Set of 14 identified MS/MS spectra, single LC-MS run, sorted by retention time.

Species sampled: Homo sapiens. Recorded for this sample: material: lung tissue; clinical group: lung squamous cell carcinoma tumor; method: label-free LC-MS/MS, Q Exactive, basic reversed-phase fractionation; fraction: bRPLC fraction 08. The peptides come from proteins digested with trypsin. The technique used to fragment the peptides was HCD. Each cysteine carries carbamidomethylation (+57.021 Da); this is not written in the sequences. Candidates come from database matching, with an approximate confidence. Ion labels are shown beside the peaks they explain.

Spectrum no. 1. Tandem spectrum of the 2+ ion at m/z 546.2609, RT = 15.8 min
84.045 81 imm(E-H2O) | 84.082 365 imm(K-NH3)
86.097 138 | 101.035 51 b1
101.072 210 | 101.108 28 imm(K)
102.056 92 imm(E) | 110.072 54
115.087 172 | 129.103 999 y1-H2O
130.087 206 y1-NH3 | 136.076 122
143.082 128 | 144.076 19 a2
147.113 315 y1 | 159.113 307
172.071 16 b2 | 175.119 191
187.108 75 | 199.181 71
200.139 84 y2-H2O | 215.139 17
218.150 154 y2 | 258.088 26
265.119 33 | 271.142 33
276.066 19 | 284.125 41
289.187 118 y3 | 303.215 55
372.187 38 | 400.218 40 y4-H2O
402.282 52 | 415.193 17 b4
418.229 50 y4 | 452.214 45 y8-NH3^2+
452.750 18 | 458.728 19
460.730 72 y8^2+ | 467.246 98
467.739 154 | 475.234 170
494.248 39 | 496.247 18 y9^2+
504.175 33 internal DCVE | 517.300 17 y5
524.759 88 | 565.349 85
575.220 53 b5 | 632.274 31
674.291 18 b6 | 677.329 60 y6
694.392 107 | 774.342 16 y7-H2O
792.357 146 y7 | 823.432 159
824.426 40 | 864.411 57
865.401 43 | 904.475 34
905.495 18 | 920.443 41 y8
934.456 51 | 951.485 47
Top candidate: [Carbamyl]-GAKDCVEAAK
Reliability: 0.99
Source protein: Vigilin (HDLBP, Q00341)
Precursor neutral mass: 1090.507 Da

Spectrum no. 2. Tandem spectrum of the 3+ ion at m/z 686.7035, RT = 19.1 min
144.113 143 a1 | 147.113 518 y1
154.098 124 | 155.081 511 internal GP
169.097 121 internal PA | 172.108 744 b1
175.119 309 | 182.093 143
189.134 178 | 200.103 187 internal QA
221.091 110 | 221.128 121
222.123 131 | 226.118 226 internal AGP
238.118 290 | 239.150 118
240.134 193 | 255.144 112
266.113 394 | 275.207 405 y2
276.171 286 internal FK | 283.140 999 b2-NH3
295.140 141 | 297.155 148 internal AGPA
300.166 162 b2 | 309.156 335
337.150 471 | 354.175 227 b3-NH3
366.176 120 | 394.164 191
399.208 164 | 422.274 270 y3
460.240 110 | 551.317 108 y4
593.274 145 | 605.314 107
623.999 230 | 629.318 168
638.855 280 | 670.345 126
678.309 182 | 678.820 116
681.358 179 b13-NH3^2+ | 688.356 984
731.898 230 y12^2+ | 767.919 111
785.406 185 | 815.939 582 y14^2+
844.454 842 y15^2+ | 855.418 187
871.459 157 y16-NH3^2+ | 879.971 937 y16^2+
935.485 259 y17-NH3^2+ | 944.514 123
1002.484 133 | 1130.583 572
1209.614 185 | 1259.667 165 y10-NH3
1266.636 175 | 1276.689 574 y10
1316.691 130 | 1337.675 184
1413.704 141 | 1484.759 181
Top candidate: [Carbamyl]-KQAGPASVPLRTEEEFKK
Reliability: 0.99
Source protein: Protein disulfide-isomerase A3 (PDIA3, P30101)
Precursor neutral mass: 2057.089 Da

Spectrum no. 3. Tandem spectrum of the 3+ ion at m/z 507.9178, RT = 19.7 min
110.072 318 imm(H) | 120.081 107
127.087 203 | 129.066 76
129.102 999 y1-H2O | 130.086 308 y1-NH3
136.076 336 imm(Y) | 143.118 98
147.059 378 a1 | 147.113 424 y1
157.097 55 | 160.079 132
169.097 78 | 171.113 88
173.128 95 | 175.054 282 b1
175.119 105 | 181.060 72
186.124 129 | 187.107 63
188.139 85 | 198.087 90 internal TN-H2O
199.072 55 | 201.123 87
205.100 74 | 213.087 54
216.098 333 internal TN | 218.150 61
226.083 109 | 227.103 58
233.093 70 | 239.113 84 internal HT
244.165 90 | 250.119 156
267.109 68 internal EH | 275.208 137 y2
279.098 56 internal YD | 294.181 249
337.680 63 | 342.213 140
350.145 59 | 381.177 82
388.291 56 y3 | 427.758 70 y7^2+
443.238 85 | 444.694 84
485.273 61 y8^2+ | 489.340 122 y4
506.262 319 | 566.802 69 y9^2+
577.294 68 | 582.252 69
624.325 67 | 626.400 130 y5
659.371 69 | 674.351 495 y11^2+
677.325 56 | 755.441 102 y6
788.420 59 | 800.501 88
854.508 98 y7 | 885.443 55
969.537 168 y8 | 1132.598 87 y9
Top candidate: [Carbamyl]-MTNYDVEHTIKK
Reliability: 0.99
Source protein: Annexin A6 (ANXA6, P08133)
Precursor neutral mass: 1520.732 Da

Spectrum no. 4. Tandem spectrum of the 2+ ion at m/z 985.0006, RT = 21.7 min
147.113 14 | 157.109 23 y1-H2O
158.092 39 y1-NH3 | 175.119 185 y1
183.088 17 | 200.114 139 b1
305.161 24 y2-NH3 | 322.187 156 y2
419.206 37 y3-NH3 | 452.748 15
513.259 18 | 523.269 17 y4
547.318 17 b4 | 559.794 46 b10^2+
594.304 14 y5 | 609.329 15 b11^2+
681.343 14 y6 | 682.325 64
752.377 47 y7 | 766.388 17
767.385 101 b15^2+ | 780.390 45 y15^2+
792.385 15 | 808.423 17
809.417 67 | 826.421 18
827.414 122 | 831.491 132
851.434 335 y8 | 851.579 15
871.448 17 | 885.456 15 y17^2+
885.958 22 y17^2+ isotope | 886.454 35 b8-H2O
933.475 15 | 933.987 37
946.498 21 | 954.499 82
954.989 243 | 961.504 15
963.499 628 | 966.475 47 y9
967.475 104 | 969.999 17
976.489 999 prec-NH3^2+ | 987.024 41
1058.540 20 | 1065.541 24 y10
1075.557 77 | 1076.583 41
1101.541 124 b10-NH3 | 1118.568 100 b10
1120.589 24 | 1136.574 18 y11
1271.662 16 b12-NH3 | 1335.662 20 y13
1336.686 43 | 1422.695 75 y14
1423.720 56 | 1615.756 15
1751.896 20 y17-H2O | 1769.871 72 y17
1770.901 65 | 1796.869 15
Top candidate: [Carbamyl]-RPLHSAQAVDVASASNFR
Reliability: 0.99
Source protein: Aminopeptidase B (RNPEP, Q9H4A4)
Precursor neutral mass: 1967.987 Da

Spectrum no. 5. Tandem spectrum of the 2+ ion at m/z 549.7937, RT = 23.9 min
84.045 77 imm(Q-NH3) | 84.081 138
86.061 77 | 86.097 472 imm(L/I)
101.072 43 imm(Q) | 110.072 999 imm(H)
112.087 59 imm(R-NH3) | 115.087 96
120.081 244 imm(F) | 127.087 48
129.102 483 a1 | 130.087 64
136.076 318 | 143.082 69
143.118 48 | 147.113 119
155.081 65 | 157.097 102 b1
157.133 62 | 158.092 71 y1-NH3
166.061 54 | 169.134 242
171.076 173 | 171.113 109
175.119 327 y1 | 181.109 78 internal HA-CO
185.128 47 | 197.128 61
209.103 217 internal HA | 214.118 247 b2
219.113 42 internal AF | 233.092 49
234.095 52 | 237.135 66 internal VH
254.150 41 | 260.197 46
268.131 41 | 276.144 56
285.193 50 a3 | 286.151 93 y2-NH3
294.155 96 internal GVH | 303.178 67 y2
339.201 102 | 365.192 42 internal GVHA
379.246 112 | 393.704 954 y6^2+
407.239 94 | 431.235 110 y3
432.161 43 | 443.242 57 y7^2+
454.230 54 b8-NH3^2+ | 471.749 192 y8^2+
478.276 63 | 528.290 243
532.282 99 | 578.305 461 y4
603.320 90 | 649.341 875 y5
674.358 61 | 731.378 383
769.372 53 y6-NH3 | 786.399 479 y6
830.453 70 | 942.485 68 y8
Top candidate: [Carbamyl]-IGVHAFQQR
Reliability: 0.99
Source protein: Ubiquitin-like protein ISG15 (ISG15, P05161)
Precursor neutral mass: 1097.573 Da

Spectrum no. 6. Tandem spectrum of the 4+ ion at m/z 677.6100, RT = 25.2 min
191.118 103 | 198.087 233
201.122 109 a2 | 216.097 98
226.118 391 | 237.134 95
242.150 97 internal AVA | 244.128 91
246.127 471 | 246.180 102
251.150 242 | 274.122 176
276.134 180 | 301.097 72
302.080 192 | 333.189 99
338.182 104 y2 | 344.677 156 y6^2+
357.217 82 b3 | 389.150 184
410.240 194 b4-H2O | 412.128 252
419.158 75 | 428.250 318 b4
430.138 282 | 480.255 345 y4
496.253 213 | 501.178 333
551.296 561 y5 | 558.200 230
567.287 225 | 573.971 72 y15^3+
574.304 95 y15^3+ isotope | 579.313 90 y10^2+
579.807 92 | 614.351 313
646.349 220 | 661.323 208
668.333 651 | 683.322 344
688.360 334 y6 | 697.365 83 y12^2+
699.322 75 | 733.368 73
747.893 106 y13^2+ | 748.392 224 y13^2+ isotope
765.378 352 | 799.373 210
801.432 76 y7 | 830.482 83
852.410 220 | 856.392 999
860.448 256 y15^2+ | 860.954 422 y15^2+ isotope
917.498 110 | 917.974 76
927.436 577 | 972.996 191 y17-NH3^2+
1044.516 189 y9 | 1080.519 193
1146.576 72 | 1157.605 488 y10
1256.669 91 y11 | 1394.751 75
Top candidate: IDKAVAFQNPQTHVIENLHAAAYR with an M+1 precursor
Reliability: 0.90
Source protein: Cytochrome b-c1 complex subunit 2, mitochondrial (UQCRC2, P22695)
Precursor neutral mass: 2706.411 Da (M+1 peak)

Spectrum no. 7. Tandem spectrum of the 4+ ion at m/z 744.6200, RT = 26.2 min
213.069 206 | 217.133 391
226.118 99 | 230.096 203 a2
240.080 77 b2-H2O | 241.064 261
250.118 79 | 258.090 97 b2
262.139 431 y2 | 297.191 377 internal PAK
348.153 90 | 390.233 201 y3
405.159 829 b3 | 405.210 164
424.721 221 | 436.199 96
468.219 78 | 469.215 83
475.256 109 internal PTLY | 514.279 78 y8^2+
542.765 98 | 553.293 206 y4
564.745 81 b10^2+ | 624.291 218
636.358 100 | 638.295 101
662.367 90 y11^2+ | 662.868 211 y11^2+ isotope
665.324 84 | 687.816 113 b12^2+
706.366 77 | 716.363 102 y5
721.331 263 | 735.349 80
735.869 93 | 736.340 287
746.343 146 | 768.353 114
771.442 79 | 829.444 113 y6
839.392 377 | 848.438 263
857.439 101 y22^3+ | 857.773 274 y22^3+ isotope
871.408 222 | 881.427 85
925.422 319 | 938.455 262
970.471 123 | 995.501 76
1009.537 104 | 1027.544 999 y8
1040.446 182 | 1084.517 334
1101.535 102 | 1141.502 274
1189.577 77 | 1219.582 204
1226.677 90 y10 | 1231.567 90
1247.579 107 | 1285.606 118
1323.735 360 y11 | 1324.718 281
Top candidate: CPFPSRPDNGFVNYPAKPTLYYKDK with an M+1 precursor
Reliability: 0.85
Source protein: Beta-2-glycoprotein 1 (APOH, P02749)
Precursor neutral mass: 2974.451 Da (M+1 peak)

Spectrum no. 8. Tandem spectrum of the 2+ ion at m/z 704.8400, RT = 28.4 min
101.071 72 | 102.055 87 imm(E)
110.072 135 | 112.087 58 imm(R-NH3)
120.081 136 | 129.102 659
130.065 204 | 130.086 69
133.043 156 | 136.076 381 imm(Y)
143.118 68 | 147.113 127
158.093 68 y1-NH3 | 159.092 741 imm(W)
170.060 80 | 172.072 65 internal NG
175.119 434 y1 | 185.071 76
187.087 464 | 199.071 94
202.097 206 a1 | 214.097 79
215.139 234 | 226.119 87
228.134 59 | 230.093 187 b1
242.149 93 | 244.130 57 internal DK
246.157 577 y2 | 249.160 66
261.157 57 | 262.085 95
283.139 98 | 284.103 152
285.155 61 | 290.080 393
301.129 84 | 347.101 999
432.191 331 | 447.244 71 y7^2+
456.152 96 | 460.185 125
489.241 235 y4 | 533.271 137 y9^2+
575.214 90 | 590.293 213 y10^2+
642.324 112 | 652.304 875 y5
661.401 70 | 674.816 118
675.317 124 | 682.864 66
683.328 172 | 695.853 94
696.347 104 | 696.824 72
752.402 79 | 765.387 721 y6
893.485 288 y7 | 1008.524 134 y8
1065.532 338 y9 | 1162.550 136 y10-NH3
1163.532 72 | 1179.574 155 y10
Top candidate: [Carbamyl]-WNGDKLYNEAR
Reliability: 0.90
Source protein: Eosinophil peroxidase (EPX, P11678)
Precursor neutral mass: 1407.665 Da

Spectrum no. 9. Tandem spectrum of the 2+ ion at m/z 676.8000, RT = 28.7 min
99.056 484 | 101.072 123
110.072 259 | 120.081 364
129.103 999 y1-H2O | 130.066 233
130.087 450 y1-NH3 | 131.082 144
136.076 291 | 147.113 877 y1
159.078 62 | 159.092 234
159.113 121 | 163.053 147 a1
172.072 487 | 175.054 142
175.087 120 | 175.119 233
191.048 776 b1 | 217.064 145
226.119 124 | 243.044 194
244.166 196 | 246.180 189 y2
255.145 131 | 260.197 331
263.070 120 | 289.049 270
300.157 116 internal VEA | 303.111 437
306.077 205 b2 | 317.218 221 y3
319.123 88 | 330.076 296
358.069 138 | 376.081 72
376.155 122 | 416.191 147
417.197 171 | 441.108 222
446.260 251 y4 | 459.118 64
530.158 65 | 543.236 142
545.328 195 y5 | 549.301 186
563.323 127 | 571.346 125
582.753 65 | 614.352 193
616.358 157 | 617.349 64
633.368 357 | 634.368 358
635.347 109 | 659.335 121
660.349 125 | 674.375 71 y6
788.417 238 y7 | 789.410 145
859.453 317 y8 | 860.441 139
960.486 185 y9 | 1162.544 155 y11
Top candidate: [Carbamyl]-M[Oxidation]DSTANEVEAVK
Reliability: 0.90
Source protein: Protein disulfide-isomerase (P4HB, P07237)
Precursor neutral mass: 1351.585 Da

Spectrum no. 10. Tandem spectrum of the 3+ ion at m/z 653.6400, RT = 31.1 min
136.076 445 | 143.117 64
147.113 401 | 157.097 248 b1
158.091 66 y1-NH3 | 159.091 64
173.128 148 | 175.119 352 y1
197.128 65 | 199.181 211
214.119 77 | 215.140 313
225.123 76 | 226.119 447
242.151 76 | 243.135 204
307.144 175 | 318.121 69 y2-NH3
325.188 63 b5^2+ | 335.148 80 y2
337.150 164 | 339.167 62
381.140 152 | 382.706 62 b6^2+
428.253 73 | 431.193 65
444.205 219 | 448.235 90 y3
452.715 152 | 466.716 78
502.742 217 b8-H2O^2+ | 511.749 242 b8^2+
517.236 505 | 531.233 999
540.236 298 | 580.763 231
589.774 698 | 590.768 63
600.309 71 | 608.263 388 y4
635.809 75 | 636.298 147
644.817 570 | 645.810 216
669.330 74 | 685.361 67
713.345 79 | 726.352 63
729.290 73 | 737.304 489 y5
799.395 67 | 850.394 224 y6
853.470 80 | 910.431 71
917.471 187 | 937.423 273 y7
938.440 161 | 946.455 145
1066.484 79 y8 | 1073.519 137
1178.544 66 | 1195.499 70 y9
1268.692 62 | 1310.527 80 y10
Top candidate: [Carbamyl]-LLKNHDEESLECLCR
Reliability: 0.99
Precursor neutral mass: 1957.898 Da

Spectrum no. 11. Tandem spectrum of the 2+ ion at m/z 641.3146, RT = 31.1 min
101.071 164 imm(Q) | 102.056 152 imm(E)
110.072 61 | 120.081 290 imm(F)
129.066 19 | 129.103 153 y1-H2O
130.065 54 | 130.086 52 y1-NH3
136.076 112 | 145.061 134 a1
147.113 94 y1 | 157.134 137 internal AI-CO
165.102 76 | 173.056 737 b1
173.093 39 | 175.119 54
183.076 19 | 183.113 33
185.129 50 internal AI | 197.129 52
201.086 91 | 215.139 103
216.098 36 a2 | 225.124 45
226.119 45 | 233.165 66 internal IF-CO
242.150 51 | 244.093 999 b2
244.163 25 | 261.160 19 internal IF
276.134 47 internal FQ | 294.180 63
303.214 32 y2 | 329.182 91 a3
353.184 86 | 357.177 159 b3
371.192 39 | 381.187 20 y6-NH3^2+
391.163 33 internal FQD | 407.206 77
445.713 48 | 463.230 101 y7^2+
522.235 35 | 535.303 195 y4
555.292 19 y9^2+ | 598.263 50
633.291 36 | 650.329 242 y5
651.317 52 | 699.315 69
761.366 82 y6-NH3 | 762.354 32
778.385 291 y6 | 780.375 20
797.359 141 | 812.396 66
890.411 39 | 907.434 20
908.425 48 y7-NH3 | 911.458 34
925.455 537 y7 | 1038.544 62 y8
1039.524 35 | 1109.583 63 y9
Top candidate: [Carbamyl]-EAIFQDTMRK
Reliability: 0.99
Source protein: Pulmonary surfactant-associated protein B (SFTPB, P07988)
Precursor neutral mass: 1280.615 Da

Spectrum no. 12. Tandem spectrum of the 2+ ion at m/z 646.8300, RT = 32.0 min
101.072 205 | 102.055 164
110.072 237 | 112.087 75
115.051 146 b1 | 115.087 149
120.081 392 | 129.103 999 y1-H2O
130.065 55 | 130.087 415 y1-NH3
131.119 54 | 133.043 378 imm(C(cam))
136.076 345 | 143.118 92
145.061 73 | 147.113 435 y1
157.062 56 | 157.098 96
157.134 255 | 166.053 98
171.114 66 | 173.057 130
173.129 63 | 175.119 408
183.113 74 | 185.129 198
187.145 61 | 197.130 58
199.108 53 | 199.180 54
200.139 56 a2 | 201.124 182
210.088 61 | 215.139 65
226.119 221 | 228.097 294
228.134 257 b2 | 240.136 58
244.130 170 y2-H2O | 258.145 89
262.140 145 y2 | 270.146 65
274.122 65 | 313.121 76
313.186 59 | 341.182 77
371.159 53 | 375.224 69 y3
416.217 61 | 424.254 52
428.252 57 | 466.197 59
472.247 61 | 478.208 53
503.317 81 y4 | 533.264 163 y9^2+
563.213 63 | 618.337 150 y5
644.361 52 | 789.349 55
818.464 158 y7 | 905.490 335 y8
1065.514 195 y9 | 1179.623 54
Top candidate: [Carbamyl]-AICSSIDKLDK
Reliability: 0.99
Source protein: Histidine--tRNA ligase, mitochondrial (HARS2, P49590)
Precursor neutral mass: 1291.645 Da

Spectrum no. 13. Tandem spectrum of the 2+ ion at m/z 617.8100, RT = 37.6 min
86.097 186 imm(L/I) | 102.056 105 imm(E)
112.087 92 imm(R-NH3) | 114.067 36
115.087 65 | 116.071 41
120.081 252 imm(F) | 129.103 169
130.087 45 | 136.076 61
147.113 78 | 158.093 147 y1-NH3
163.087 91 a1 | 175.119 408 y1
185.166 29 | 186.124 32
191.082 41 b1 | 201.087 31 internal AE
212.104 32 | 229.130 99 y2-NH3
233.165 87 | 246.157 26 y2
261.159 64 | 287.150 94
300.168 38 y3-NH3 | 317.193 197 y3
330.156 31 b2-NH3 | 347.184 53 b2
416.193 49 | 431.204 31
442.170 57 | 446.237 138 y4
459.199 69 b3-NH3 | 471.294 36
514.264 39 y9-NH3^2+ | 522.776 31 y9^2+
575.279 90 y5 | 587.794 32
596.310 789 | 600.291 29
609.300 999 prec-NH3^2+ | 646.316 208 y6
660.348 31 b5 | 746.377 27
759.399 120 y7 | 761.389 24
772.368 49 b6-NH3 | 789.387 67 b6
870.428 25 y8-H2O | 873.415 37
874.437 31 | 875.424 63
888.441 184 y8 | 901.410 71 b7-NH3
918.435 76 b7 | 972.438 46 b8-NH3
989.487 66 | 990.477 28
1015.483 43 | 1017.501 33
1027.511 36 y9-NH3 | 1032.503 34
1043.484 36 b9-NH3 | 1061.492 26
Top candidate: [Carbamyl]-FRELAEEAAR
Reliability: 0.99
Source protein: Plectin (PLEC, Q15149)
Precursor neutral mass: 1233.605 Da

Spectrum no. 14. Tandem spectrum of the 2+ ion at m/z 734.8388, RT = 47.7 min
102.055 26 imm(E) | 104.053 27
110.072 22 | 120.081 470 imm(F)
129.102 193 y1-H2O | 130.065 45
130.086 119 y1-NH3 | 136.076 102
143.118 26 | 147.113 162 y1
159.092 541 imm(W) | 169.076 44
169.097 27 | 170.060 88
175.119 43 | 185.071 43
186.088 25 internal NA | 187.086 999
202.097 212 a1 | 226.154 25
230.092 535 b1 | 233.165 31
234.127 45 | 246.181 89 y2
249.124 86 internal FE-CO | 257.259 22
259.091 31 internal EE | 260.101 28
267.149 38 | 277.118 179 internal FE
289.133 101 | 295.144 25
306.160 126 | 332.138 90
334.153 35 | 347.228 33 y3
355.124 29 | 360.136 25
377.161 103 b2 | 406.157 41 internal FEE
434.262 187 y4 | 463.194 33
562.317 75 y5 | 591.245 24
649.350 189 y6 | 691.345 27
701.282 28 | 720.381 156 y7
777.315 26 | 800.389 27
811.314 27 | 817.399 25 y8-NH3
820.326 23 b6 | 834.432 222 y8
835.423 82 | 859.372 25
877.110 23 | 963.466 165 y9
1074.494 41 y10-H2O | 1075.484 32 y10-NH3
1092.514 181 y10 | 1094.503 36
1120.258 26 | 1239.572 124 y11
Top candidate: [Carbamyl]-WFEENASQSTVK
Reliability: 0.99
Source protein: Interleukin enhancer-binding factor 2 (ILF2, Q12905)
Precursor neutral mass: 1467.663 Da